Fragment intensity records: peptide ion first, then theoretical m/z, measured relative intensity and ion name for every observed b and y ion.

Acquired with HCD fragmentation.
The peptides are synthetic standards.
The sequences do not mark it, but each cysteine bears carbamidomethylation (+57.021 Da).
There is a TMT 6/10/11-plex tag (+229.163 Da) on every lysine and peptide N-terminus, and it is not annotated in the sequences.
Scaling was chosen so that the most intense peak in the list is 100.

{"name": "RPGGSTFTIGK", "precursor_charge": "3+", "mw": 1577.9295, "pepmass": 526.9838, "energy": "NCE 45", "ions": {"193.639": [3.0, "b1++"], "299.187": [1.0, "b4++"], "342.703": [4.0, "b5++"], "376.276": [28.0, "y1"], "386.271": [19.0, "b1"], "393.227": [13.0, "b6++"], "433.297": [100.0, "y2"], "466.761": [9.0, "b7++"], "517.285": [7.0, "b8++"], "546.381": [31.0, "y3"], "597.367": [2.0, "b4"], "602.338": [2.0, "b10++"], "647.429": [20.0, "y4"], "684.399": [3.0, "b5"], "785.447": [8.0, "b6"], "794.497": [4.0, "y5"], "932.515": [5.0, "b7"], "1033.563": [3.0, "b8"]}}

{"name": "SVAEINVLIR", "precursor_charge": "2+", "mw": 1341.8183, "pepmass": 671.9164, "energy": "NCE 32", "ions": {"175.119": [100.0, "y1"], "288.203": [8.7, "y2"], "317.202": [52.2, "b1"], "401.287": [8.7, "y3"], "416.271": [41.3, "b2"], "487.308": [26.1, "b3"], "500.355": [6.5, "y4"], "614.398": [13.0, "y5"], "616.350": [84.8, "b4"], "727.482": [50.0, "y6"], "729.434": [34.8, "b5"], "843.477": [87.0, "b6"], "856.525": [19.6, "y7"], "927.562": [52.2, "y8"], "942.546": [69.6, "b7"], "1026.631": [41.3, "y9"], "1055.630": [54.3, "b8"], "1168.714": [30.4, "b9"]}}

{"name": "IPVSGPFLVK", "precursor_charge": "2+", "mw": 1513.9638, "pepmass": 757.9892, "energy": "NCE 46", "ions": {"343.254": [100.0, "b1"], "376.276": [96.0, "y1"], "440.307": [14.0, "b2"], "475.344": [61.0, "y2"], "539.375": [10.0, "b3"], "588.428": [39.0, "y3"], "626.407": [8.0, "b4"], "683.429": [14.0, "b5"], "735.497": [9.0, "y4"], "832.549": [15.0, "y5"], "889.571": [12.0, "y6"], "927.550": [4.0, "b7"], "976.603": [13.0, "y7"], "1040.634": [2.0, "b8"], "1172.724": [7.0, "y9"]}}

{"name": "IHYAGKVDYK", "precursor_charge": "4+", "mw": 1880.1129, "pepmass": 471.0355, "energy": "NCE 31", "ions": {"240.660": [26.0, "b2++"], "270.173": [2.0, "y2++"], "322.192": [27.0, "b3++"], "343.254": [24.0, "b1"], "357.710": [17.0, "b4++"], "376.276": [22.0, "y1"], "376.903": [24.0, "b6+++"], "386.221": [5.0, "b5++"], "409.925": [7.0, "b7+++"], "413.588": [2.0, "y7+++"], "448.268": [23.0, "b8+++"], "467.943": [6.0, "y8+++"], "480.313": [100.0, "b2"], "513.629": [2.0, "y9+++"], "539.339": [33.0, "y2"], "555.850": [8.0, "y5++"], "564.850": [6.0, "b6++"], "584.361": [90.0, "y6++"], "619.879": [86.0, "y7++"], "643.377": [4.0, "b3"], "654.366": [25.0, "y3"], "671.898": [2.0, "b8++"], "701.411": [23.0, "y8++"], "753.434": [6.0, "y4"]}}

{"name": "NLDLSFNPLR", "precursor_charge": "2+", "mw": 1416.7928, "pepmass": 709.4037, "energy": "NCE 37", "ions": {"175.119": [76.0, "y1"], "288.203": [2.0, "y2"], "344.213": [52.0, "b1"], "385.256": [28.0, "y3"], "457.297": [19.0, "b2"], "499.299": [8.0, "y4"], "572.324": [100.0, "b3"], "646.367": [7.0, "y5"], "685.408": [31.0, "b4"], "733.399": [15.0, "y6"], "772.440": [49.0, "b5"], "846.483": [80.0, "y7"], "919.509": [21.0, "b6"], "961.510": [18.0, "y8"], "1033.552": [45.0, "b7"], "1074.594": [15.0, "y9"], "1130.604": [3.0, "b8"]}}

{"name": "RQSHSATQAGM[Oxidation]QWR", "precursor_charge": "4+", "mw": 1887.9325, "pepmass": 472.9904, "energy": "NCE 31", "ions": {"175.119": [26.0, "y1"], "246.812": [3.0, "b4+++"], "275.822": [11.0, "b5+++"], "299.502": [9.0, "b6+++"], "333.184": [11.0, "b7+++"], "347.160": [6.0, "y5++"], "361.198": [28.0, "y2"], "369.714": [14.0, "b4++"], "375.870": [17.0, "b8+++"], "382.679": [5.0, "y6++"], "399.549": [11.0, "b9+++"], "413.230": [21.0, "b5++"], "446.708": [20.0, "y7++"], "448.749": [58.0, "b6++"], "489.257": [44.0, "y3"], "499.272": [59.0, "b7++"], "563.302": [100.0, "b8++"], "598.820": [13.0, "b9++"], "627.331": [33.0, "b10++"], "636.292": [20.0, "y4"], "693.314": [45.0, "y5"], "764.351": [29.0, "y6"]}}

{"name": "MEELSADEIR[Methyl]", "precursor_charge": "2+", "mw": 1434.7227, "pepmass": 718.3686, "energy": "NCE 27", "ions": {"189.135": [38.0, "y1"], "302.219": [100.0, "y2"], "361.211": [16.0, "b1"], "431.261": [50.0, "y3"], "490.253": [17.0, "b2"], "619.296": [13.0, "b3"], "704.357": [12.0, "y6"], "732.380": [18.0, "b4"], "817.441": [11.0, "y7"], "819.412": [9.0, "b5"], "946.484": [11.0, "y8"], "1005.476": [43.0, "b7"], "1075.527": [11.0, "y9"], "1134.519": [61.0, "b8"], "1247.603": [13.0, "b9"]}}

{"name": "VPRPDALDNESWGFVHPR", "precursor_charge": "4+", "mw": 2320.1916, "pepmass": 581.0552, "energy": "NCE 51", "ions": {"175.119": [58.0, "y1"], "205.119": [8.0, "y3++"], "219.127": [2.0, "y5+++"], "238.134": [2.0, "y6+++"], "272.172": [65.0, "y2"], "291.700": [9.0, "b3++"], "329.239": [47.0, "b1"], "340.226": [1.0, "b4++"], "397.740": [100.0, "b5++"], "409.231": [21.0, "y3"], "433.258": [19.0, "b6++"], "489.800": [12.0, "b7++"], "508.299": [19.0, "y4"], "547.314": [77.0, "b8++"], "582.393": [2.0, "b3"], "604.335": [23.0, "b9++"], "655.367": [20.0, "y5"], "668.857": [6.0, "b10++"], "712.389": [35.0, "y6"], "794.472": [13.0, "b5"], "865.509": [5.0, "b6"], "898.468": [5.0, "y7"], "985.500": [1.0, "y8"], "1093.620": [7.0, "b8"], "1207.663": [3.0, "b9"]}}